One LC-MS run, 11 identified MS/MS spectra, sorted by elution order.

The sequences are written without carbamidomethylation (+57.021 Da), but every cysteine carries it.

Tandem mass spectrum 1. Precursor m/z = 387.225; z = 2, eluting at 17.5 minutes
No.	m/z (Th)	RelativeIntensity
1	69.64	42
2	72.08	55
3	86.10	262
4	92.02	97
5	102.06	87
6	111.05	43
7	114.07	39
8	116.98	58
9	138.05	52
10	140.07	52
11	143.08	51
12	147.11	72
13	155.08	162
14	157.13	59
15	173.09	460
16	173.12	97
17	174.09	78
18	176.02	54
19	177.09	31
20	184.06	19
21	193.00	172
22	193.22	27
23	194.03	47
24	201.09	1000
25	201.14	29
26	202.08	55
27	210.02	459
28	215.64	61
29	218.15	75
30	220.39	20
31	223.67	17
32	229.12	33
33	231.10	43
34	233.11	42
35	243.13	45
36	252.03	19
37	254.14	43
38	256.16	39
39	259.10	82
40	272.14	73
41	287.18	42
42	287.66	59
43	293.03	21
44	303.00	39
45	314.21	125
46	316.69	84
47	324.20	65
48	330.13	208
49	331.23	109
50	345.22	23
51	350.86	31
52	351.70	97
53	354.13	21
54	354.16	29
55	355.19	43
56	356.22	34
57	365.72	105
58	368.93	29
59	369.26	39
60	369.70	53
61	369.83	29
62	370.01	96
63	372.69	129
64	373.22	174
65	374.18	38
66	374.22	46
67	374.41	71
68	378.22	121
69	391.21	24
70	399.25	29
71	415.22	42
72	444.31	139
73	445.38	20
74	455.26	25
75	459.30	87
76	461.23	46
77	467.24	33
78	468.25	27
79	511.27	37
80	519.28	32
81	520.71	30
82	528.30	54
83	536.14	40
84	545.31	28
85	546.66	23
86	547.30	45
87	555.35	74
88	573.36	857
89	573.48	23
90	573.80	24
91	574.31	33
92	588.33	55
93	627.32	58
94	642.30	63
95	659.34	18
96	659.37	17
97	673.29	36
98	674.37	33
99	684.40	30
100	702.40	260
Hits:
#1 AEEIIAK (confidence 0.98)
Theoretical neutral mass: 772.4331 Da | Cleavages seen: 6 of 6
Fragment matches: 147.11 = y1+; 218.15 = y2+; 331.23 = y3+; 444.31 = y4+; 573.36 = y5+; 287.18 = y5++; 702.40 = y6+; 351.70 = y6++; 201.09 = b2+; 330.13 = b3+; 627.32 = b6+; 314.21 = y3-NH3+; 555.35 = y5-H2O+; 684.40 = y6-H2O+; 173.09 = a2+; 378.22 = precursor-H2O++; 243.13 = int EI; 356.22 = int EII; 86.10 = imm. L/I; 102.06 = imm. E

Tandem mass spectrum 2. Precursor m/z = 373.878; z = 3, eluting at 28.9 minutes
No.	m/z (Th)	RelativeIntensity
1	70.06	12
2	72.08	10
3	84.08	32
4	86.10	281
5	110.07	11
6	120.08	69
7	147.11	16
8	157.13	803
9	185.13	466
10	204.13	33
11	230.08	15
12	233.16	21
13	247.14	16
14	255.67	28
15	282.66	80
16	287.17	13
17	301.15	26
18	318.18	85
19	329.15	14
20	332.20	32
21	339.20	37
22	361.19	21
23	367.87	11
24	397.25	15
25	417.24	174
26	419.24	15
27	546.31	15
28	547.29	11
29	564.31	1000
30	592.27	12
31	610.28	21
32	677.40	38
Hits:
#1 [Gln->pyro-Glu]-QSKPADLLHK (confidence 0.90)
Theoretical neutral mass: 1118.6084 Da | Cleavages seen: 3 of 9 | Protein match: 60S ribosomal protein L28-1 (L484_022537, W9QUV3)
Fragment matches: 147.11 = y1+; 397.25 = y3+; 255.67 = y4++; 610.28 = b6+; 592.27 = b6-H2O+; 367.87 = precursor-H2O+++; 70.06 = imm. P; 84.08 = imm. K-NH3; 86.10 = imm. L/I; 110.07 = imm. H

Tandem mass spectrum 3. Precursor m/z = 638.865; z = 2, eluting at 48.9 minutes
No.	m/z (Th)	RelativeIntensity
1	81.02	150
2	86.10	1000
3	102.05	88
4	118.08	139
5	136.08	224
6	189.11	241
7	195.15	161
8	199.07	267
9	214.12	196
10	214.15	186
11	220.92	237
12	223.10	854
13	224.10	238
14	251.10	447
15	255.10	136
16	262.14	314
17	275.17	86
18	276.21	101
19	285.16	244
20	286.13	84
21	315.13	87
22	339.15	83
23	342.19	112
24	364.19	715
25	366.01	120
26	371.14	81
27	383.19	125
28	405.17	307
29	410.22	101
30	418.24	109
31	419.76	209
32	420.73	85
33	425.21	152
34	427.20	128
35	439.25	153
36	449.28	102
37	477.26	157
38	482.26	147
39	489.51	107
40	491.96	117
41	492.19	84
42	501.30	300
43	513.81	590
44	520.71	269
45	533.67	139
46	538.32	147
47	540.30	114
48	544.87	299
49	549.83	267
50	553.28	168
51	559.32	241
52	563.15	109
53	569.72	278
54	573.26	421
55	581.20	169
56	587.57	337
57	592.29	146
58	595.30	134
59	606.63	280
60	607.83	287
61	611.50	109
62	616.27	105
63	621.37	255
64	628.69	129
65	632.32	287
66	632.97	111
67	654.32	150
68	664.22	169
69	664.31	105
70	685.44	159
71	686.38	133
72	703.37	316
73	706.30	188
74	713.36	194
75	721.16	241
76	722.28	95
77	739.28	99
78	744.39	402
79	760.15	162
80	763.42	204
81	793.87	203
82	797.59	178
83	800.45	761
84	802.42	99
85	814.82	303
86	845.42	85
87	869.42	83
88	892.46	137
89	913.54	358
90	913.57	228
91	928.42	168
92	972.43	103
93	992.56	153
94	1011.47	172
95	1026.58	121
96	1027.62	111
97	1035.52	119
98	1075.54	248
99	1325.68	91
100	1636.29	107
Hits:
#1 SYILDIAPEKK (confidence 0.95)
Theoretical neutral mass: 1275.7075 Da | Cleavages seen: 5 of 10 | Protein match: Aspartic proteinase nepenthesin-1 (L484_019203, W9QQY3)
Fragment matches: 501.30 = y4+; 685.44 = y6+; 800.45 = y7+; 913.54 = y8+; 513.81 = y9++; 251.10 = b2+; 364.19 = b3+; 477.26 = b4+; 592.29 = b5+; 223.10 = a2+; 449.28 = a4+; 86.10 = imm. L/I; 102.05 = imm. E; 136.08 = imm. Y

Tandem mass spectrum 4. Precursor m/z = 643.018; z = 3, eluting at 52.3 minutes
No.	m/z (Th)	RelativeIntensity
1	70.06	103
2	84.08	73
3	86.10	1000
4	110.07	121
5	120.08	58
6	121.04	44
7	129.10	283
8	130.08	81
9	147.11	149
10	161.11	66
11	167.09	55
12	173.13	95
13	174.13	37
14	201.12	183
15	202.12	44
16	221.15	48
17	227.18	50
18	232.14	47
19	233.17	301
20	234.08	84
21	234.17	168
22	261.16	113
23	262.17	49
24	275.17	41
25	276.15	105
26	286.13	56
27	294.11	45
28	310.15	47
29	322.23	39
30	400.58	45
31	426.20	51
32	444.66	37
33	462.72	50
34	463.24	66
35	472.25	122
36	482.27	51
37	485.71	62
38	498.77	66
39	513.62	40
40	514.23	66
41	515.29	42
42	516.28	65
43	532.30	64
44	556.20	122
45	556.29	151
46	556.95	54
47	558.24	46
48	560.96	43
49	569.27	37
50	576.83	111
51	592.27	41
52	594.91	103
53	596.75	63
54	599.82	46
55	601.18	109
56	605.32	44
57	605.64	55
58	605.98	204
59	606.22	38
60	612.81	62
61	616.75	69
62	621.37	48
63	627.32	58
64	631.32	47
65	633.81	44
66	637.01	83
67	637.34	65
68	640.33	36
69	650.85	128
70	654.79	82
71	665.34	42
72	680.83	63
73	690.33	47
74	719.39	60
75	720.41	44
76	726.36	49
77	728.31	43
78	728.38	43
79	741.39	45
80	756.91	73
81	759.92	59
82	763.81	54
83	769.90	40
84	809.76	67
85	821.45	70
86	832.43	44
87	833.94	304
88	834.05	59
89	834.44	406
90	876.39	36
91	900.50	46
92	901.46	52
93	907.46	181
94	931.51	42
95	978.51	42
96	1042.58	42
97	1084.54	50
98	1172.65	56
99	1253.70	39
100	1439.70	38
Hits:
#1 IFGATHAINALKEDAVEK (confidence 0.99)
Theoretical neutral mass: 1926.0211 Da | Cleavages seen: 10 of 17 | Protein match: Succinate-semialdehyde dehydrogenase (Acetylating) (L484_013106, W9RCD5)
Fragment matches: 147.11 = y1+; 690.33 = y6+; 931.51 = y8+; 650.85 = y12++; 719.39 = y13++; 769.90 = y14++; 833.94 = y16++; 556.29 = y16+++; 907.46 = y17++; 605.32 = y17+++; 261.16 = b2+; 627.32 = b6+; 463.24 = b9++; 498.77 = b10++; 741.39 = b14++; 129.10 = y1-H2O+; 130.08 = y1-NH3+; 472.25 = b5-H2O+; 978.51 = b10-H2O+; 233.17 = a2+; 637.01 = precursor-H2O+++; 637.34 = precursor-NH3+++; 84.08 = imm. K-NH3; 86.10 = imm. L/I; 110.07 = imm. H; 120.08 = imm. F; 834.44 = y16++ 13C

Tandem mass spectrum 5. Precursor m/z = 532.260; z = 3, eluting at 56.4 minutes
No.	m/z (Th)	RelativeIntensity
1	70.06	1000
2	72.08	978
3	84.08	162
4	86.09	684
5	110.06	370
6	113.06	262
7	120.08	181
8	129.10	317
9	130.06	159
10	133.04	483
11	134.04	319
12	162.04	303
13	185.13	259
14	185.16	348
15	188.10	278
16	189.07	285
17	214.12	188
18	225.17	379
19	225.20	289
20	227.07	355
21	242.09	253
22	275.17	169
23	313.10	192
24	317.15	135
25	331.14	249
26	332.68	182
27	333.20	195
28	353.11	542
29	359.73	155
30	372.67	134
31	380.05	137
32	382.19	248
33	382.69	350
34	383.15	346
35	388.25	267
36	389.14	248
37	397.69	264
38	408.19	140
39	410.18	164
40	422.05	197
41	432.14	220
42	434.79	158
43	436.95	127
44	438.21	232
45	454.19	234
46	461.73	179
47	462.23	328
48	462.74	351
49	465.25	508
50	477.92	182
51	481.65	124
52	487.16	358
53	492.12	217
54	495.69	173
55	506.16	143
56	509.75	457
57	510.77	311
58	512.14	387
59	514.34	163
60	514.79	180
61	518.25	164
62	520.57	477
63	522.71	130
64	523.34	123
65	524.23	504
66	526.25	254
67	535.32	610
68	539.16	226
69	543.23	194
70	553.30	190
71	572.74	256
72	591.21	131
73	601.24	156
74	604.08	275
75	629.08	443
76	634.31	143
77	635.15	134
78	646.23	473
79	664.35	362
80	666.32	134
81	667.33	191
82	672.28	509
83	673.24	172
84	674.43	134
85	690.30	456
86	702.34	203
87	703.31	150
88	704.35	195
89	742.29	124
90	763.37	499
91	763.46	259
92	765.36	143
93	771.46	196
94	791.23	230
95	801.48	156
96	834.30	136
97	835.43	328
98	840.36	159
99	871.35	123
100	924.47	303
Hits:
#1 AEEDGVACVEFIAGK (confidence 0.90)
Theoretical neutral mass: 1593.7345 Da | Cleavages seen: 6 of 14 | Protein match: Dihydrolipoyl dehydrogenase (L484_026150, W9R882)
Fragment matches: 275.17 = y3+; 388.25 = y4+; 535.32 = y5+; 664.35 = y6+; 332.68 = y6++; 462.23 = y8++; 601.24 = b6+; 672.28 = b7+; 129.10 = y1-H2O+; 526.25 = precursor-H2O+++; 72.08 = imm. V; 84.08 = imm. K-NH3; 86.09 = imm. L/I; 133.04 = imm. C(cam)

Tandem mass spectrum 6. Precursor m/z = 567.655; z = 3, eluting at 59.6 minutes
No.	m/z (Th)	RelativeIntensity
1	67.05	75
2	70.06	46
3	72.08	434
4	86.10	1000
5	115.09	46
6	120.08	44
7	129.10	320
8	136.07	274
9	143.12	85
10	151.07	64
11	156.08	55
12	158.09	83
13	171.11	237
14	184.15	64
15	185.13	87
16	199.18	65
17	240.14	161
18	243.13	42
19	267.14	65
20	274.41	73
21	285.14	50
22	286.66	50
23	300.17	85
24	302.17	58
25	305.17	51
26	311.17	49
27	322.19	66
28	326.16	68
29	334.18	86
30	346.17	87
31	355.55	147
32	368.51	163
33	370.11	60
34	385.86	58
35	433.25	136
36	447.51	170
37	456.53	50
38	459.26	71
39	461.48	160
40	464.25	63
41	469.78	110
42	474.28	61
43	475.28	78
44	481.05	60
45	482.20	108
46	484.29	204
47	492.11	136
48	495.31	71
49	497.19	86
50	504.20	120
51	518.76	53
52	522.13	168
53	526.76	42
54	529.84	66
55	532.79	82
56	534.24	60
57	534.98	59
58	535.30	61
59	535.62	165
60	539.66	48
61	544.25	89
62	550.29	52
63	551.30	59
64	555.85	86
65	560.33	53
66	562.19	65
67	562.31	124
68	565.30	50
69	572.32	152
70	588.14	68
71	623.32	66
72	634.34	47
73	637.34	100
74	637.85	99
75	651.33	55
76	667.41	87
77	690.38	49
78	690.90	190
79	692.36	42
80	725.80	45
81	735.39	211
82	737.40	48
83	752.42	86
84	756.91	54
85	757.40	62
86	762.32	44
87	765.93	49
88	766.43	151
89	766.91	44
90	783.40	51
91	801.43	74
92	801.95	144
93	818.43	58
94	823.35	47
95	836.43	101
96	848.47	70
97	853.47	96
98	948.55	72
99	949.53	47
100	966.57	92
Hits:
#1 VAEKPLNLTYIHFR (confidence 0.90)
Theoretical neutral mass: 1699.9410 Da | Cleavages seen: 6 of 13 | Protein match: Outer envelope pore protein 24 (L484_021189, W9SHG8)
Fragment matches: 322.19 = y2+; 572.32 = y4+; 286.66 = y4++; 735.39 = y5+; 836.43 = y6+; 949.53 = y7+; 475.28 = y7++; 765.93 = y12++; 171.11 = b2+; 752.42 = b7+; 966.57 = b9+; 690.38 = b12++; 158.09 = y1-NH3+; 818.43 = y6-H2O+; 756.91 = y12-H2O++; 757.40 = y12-NH3++; 848.47 = b8-NH3+; 948.55 = b9-H2O+; 143.12 = a2+; 70.06 = imm. P; 72.08 = imm. V; 86.10 = imm. L/I; 120.08 = imm. F; 136.07 = imm. Y

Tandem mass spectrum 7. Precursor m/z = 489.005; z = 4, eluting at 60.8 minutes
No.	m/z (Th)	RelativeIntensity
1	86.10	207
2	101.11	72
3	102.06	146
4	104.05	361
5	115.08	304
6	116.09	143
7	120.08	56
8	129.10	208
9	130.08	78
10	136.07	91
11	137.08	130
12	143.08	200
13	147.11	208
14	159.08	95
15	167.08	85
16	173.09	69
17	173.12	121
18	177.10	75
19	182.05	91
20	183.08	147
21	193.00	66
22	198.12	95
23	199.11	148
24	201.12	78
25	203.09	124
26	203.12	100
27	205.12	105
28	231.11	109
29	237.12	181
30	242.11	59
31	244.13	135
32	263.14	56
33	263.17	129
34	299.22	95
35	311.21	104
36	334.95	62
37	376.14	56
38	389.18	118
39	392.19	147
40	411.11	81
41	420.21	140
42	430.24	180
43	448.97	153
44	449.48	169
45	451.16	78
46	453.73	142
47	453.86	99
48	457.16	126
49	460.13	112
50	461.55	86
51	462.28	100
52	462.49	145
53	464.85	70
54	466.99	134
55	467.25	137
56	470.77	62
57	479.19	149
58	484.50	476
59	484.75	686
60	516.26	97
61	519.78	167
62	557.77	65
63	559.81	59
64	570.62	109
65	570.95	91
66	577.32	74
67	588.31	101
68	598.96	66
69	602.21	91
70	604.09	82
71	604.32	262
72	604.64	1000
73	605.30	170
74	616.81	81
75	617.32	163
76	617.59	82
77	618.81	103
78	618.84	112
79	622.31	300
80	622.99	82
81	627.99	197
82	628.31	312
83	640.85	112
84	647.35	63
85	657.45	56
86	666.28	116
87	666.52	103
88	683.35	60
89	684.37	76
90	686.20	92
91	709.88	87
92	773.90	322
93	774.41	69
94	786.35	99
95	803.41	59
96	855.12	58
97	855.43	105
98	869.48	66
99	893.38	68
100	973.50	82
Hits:
#1 AATYEEIKDAIKEASEGK (confidence 0.99)
Theoretical neutral mass: 1951.9739 Da | Cleavages seen: 9 of 17
Fragment matches: 147.11 = y1+; 420.21 = y4+; 588.31 = y11++; 430.24 = y12+++; 773.90 = y14++; 516.26 = y14+++; 855.43 = y15++; 570.62 = y15+++; 604.32 = y16+++; 627.99 = y17+++; 143.08 = b2+; 244.13 = b3+; 453.73 = b8++; 129.10 = y1-H2O+; 130.08 = y1-NH3+; 237.12 = y5-H2O++; 389.18 = b4-H2O+; 115.08 = a2+; 484.50 = precursor-H2O++++; 484.75 = precursor-NH3++++; 86.10 = imm. L/I; 101.11 = imm. K; 102.06 = imm. E

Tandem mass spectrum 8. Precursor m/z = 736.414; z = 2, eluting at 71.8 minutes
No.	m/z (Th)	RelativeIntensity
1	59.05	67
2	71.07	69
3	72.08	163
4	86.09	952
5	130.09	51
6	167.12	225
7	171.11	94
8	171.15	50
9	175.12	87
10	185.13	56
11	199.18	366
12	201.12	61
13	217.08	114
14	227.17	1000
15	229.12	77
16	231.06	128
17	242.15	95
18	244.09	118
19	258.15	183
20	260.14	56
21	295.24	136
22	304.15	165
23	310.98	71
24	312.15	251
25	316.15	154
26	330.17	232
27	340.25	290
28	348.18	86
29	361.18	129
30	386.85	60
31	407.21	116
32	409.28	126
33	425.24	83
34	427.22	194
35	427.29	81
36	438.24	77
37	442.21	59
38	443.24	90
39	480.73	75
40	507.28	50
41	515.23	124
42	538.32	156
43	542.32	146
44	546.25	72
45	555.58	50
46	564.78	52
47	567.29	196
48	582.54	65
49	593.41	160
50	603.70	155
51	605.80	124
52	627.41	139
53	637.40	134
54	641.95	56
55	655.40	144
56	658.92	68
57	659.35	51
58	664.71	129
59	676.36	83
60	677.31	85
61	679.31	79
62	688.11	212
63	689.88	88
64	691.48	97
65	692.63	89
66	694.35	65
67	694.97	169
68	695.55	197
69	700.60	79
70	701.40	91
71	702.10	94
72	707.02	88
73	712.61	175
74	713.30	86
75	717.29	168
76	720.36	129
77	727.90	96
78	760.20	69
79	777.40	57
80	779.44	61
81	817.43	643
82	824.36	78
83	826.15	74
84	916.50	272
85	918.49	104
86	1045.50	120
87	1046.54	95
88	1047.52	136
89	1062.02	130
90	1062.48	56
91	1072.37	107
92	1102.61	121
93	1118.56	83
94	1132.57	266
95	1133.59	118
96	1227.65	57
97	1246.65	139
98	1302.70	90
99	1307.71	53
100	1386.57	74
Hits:
#1 ILISEVPTMAIER (confidence 0.99)
Theoretical neutral mass: 1470.8116 Da | Cleavages seen: 7 of 12 | Protein match: DNA-directed RNA polymerases I and III subunit RPAC1 (L484_023715, W9QYH6)
Fragment matches: 175.12 = y1+; 720.36 = y6+; 817.43 = y7+; 916.50 = y8+; 1132.57 = y10+; 227.17 = b2+; 340.25 = b3+; 427.29 = b4+; 655.40 = b6+; 1227.65 = y11-H2O+; 409.28 = b4-H2O+; 538.32 = b5-H2O+; 637.40 = b6-H2O+; 199.18 = a2+; 627.41 = a6+; 727.90 = precursor-NH3++; 316.15 = int SEV; 427.22 = int EVPT; 72.08 = imm. V; 86.09 = imm. L/I

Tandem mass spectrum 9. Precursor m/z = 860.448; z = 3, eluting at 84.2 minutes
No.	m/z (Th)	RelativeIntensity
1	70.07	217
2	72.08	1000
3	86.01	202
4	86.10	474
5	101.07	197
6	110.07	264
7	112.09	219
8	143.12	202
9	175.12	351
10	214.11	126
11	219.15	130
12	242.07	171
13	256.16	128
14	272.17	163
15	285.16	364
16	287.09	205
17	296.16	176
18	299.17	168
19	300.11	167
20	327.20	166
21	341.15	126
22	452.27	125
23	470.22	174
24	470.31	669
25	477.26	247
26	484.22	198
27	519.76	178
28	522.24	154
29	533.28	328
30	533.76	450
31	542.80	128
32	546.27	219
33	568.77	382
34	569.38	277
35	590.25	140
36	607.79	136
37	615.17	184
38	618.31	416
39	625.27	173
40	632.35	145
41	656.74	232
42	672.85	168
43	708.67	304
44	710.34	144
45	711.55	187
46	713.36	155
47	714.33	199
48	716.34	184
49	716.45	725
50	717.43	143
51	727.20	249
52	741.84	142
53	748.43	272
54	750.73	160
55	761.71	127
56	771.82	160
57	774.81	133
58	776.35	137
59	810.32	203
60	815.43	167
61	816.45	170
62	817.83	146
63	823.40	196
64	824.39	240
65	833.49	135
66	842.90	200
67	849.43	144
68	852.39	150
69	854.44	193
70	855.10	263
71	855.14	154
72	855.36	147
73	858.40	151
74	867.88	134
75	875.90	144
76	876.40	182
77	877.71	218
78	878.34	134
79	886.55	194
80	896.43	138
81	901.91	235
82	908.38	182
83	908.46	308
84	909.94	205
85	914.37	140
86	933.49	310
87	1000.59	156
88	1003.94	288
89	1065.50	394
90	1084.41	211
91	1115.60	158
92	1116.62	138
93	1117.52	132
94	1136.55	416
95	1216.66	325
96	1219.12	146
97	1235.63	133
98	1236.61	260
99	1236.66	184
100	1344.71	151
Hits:
#1 [Gln->pyro-Glu]-QYHNVNINVAVQTDNGLFVPVVR (confidence 0.99)
Theoretical neutral mass: 2578.3292 Da | Cleavages seen: 14 of 22 | Protein match: Acetyltransferase component of pyruvate dehydrogenase complex (L484_003223, W9QG40)
Fragment matches: 175.12 = y1+; 470.31 = y4+; 569.38 = y5+; 716.45 = y6+; 886.55 = y8+; 1000.59 = y9+; 1115.60 = y10+; 1216.66 = y11+; 1344.71 = y12+; 625.27 = b5+; 852.39 = b7+; 1065.50 = b9+; 1136.55 = b10+; 568.77 = b10++; 1235.63 = b11+; 618.31 = b11++; 875.90 = b16++; 854.44 = precursor-H2O+++; 285.16 = int NVA; 287.09 = int DNG; 299.17 = int AVQ; 70.07 = imm. P; 72.08 = imm. V; 86.10 = imm. L/I; 101.07 = imm. Q; 110.07 = imm. H; 112.09 = imm. R-NH3; 876.40 = b16++ 13C

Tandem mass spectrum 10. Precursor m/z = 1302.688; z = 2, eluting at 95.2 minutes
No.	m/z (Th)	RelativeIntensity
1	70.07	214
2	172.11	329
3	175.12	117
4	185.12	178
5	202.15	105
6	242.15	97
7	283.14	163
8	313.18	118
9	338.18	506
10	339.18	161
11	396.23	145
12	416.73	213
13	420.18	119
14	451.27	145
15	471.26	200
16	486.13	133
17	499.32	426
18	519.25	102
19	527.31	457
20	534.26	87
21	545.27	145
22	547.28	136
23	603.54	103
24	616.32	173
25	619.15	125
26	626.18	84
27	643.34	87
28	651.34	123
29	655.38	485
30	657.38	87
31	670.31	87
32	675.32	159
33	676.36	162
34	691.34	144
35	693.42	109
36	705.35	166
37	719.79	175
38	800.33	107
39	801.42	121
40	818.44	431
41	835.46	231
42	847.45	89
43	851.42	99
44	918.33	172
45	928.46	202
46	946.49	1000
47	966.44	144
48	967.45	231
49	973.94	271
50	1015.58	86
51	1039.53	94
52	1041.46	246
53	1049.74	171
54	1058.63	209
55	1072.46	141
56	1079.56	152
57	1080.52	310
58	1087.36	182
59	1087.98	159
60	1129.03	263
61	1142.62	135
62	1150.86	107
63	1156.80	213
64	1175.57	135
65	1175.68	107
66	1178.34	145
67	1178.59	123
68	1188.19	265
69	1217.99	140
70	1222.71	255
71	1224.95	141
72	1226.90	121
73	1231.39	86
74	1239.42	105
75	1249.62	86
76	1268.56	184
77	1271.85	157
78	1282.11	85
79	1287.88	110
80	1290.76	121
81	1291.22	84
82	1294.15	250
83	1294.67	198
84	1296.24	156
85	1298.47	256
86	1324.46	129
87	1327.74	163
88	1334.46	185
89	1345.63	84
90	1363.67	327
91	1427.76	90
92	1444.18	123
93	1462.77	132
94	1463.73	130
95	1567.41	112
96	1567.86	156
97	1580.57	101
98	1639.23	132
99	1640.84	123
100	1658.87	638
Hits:
#1 AAISALQYQPVVNAVIDGDDIIYR (confidence 0.99)
Theoretical neutral mass: 2603.3595 Da | Cleavages seen: 12 of 23 | Protein match: dihydrolipoyllysine-residue succinyltransferase (L484_011938, W9R4B7)
Fragment matches: 175.12 = y1+; 338.18 = y2+; 451.27 = y3+; 851.42 = y7+; 966.44 = y8+; 1178.59 = y10+; 1363.67 = y12+; 1462.77 = y13+; 1658.87 = y15+; 1039.53 = y18++; 655.38 = b7+; 818.44 = b8+; 946.49 = b9+; 1142.62 = b11+; 1640.84 = y15-H2O+; 396.23 = b5-H2O+; 801.42 = b8-NH3+; 1294.15 = precursor-NH3++; 313.18 = int ALQ; 420.18 = int QYQ; 70.07 = imm. P

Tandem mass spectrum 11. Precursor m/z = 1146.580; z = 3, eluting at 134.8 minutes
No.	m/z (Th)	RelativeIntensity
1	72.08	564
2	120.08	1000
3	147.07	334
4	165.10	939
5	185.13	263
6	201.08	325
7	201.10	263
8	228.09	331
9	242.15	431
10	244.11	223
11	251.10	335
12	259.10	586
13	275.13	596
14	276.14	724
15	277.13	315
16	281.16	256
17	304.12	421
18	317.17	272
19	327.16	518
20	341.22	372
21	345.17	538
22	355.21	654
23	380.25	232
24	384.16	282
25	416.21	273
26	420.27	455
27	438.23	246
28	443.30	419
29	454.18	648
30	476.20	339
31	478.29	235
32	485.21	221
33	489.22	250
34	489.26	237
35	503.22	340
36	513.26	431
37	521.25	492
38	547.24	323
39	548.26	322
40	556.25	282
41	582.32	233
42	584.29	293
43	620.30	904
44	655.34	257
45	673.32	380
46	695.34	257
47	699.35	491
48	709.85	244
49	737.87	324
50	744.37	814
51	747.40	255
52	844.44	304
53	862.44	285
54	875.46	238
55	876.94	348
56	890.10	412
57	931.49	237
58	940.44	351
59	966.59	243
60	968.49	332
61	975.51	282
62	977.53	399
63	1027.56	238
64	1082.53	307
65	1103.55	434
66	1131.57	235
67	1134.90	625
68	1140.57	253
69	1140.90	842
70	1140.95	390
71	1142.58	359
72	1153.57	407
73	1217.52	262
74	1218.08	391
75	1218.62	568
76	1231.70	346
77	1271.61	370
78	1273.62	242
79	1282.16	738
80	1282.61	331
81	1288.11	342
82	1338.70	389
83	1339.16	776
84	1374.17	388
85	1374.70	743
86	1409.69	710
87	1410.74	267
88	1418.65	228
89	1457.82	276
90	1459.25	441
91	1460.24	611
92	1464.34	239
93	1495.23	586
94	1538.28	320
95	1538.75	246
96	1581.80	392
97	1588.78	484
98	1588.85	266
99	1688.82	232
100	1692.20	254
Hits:
#1 FQSSAVAALQEAAEAYLVGLFEDTNLCAIHAK (confidence 0.99)
Theoretical neutral mass: 3436.6973 Da | Cleavages seen: 16 of 31 | Protein match: Histone H3 (L484_007967, W9QPP9)
Fragment matches: 355.21 = y3+; 699.35 = y6+; 1142.58 = y10+; 1271.61 = y11+; 1418.65 = y12+; 709.85 = y12++; 1588.78 = y14+; 844.44 = y15++; 1082.53 = y19++; 1153.57 = y21++; 1218.08 = y22++; 1374.17 = y25++; 1409.69 = y26++; 1459.25 = y27++; 1538.28 = y29++; 1581.80 = y30++; 276.14 = b2+; 521.25 = b5+; 620.30 = b6+; 875.46 = b9+; 1273.62 = y23-NH3++; 259.10 = b2-NH3+; 503.22 = b5-H2O+; 673.32 = b7-H2O+; 744.37 = b8-H2O+; 1140.57 = precursor-H2O+++; 1140.90 = precursor-NH3+++; 72.08 = imm. V

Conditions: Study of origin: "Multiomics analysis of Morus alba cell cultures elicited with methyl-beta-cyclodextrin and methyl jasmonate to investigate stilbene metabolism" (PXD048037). Organism: Morus alba. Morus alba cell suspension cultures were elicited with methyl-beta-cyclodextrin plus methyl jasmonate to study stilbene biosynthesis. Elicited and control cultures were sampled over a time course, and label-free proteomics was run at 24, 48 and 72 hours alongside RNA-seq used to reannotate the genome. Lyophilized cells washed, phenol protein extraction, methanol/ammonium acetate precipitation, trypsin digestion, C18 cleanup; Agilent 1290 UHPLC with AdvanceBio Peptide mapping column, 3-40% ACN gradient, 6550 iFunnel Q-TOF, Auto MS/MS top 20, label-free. Digestion: trypsin. The spectra come from 6550 iFunnel Q-TOF LC/MS, and fragmentation was by CID.